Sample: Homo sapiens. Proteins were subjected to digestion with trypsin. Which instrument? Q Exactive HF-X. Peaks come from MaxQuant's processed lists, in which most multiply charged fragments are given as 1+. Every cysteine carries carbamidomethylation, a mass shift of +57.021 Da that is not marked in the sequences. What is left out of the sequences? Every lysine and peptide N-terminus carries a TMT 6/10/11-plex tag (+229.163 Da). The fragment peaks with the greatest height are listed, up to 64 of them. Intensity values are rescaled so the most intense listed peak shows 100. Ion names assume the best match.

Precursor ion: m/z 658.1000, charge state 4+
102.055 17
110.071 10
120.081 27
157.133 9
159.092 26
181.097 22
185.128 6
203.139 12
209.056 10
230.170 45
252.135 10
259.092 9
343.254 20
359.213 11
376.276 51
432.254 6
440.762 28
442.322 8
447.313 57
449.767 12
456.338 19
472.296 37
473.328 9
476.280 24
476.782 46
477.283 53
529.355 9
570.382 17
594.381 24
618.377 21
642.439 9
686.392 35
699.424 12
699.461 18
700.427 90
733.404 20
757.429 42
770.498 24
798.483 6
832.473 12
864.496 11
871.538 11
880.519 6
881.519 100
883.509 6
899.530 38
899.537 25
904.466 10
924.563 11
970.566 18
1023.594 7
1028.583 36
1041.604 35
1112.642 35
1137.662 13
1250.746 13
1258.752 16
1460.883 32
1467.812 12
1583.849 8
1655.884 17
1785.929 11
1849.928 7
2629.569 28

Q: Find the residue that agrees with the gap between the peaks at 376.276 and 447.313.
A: gap=71.037; residue=alanine (A); residue mass=71.037

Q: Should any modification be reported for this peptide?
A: Yes, the following: oxidation on M6.

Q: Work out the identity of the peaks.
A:
- immonium E, 102.055
- immonium F, 120.081
- immonium W, 159.092
- whole tag, 230.170
- b1, 343.254
- y1, 376.276
- y2, 447.313
- b2, 456.338
- y3, 594.381
- b4, 686.392
- b5, 757.429
- b6, 904.466
- y9, 1583.849
- b13-CH4SO, 1785.929
- b13, 1849.928

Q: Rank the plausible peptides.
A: LLDDAM(+15.99)AADKSDEWFAK (near certain, 99%)

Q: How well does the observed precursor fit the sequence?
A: Compared with the calculated m/z (658.1001), the error amounts to -0.2 ppm.

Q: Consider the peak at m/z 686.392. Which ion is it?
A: The signal at m/z 686.392 is annotated b4: the first 4 residues (LLDD), charge 1+.

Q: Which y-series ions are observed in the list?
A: y1, y2, y3 and y9.